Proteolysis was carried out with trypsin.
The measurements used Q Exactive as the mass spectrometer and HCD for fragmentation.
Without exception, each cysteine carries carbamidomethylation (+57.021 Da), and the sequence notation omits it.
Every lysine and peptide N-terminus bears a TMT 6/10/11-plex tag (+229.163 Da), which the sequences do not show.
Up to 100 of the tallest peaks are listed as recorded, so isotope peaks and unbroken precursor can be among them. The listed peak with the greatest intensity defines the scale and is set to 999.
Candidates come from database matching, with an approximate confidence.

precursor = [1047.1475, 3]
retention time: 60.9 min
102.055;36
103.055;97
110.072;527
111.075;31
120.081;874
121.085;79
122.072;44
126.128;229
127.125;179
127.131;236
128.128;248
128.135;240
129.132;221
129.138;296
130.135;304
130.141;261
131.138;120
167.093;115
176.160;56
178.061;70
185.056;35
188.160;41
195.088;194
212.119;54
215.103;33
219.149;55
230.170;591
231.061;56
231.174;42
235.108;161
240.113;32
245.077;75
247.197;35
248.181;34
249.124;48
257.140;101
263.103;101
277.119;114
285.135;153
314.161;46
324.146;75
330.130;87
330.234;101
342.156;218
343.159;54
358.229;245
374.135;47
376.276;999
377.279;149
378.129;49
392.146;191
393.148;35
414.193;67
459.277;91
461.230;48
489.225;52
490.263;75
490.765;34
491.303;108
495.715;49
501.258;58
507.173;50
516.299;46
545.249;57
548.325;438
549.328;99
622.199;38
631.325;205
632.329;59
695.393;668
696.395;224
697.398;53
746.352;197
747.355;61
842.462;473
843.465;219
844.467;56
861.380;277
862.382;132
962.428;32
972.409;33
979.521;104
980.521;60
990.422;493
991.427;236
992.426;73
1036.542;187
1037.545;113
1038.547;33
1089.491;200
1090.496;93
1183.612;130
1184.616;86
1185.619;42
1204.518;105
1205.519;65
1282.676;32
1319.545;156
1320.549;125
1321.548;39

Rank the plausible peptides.
QTGDDDEVDDFEDFVFGHFFGDK (confidence 99%)

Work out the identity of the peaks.
- imm(E), 102.06
- imm(H), 110.07
- imm(H) isotope, 111.08
- imm(F), 120.08
- imm(F) isotope, 121.09
- reporter ion, 126.13
- reporter ion, 127.13
- reporter ion, 127.13
- reporter ion, 128.13
- reporter ion, 128.14
- reporter ion, 129.13
- reporter ion, 129.14
- reporter ion, 130.14
- reporter ion, 130.14
- reporter ion, 131.14
- int(GH-CO), 167.09
- int(GH), 195.09
- int(VD), 215.10
- cleaved tag, 230.17
- int(DD), 231.06
- cleaved tag isotope, 231.17
- int(DF-CO), 235.11
- int(DE), 245.08
- int(FE-CO), 249.12
- int(HF-CO), 257.14
- int(DF), 263.10
- int(FE), 277.12
- int(HF), 285.14
- int(VDD), 330.13
- a1, 330.23
- int(FGH), 342.16
- int(FGH) isotope, 343.16
- b1, 358.23
- int(DFE-H2O), 374.14
- y1, 376.28
- y1 isotope, 377.28
- int(DDF), 378.13
- int(DFE), 392.15
- int(DFE) isotope, 393.15
- b2, 459.28
- int(FGHF), 489.23
- y6++, 490.26
- y6++ isotope, 490.77
- y2, 491.30
- int(DDFE), 507.17
- b3, 516.30
- y3, 548.33
- y3 isotope, 549.33
- b4, 631.33
- b4 isotope, 632.33
- y4, 695.39
- y4 isotope, 696.40
- y4 2nd isotope, 697.40
- b5, 746.35
- b5 isotope, 747.36
- y5, 842.46
- y5 isotope, 843.47
- y5 2nd isotope, 844.47
- b6, 861.38
- b6 isotope, 862.38
- a7, 962.43
- b7-H2O, 972.41
- y6, 979.52
- y6 isotope, 980.52
- b7, 990.42
- b7 isotope, 991.43
- b7 2nd isotope, 992.43
- y7, 1036.54
- y7 isotope, 1037.55
- y7 2nd isotope, 1038.55
- b8, 1089.49
- b8 isotope, 1090.50
- y8, 1183.61
- y8 isotope, 1184.62
- y8 2nd isotope, 1185.62
- b9, 1204.52
- b9 isotope, 1205.52
- y9, 1282.68
- b10, 1319.55
- b10 isotope, 1320.55
- b10 2nd isotope, 1321.55